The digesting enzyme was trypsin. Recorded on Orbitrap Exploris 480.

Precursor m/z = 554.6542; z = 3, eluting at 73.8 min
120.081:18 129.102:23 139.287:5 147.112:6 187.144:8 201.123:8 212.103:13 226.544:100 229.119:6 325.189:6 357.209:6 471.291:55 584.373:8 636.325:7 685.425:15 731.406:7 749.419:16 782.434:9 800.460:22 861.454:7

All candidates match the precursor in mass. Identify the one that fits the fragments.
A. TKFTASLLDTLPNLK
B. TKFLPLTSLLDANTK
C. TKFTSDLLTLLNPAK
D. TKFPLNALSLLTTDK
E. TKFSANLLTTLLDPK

A - TKFTASLLDTLPNLK. Matched b and y ions per candidate: 7 for A, 2 for B, 1 for C, 1 for D and 1 for E.

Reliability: confident
Ions assigned: 471.29 -> y4 | 129.10 -> y1-H2O | 800.46 -> y7 | 120.08 -> imm(F) | 749.42 -> b7 | 685.43 -> y6 | 212.10 -> internal PN | 782.43 -> y7-H2O | 201.12 -> internal SL | 584.37 -> y5 | 636.33 -> b6 | 731.41 -> b7-H2O | 147.11 -> y1 | 229.12 -> internal LD | 357.21 -> y3-NH3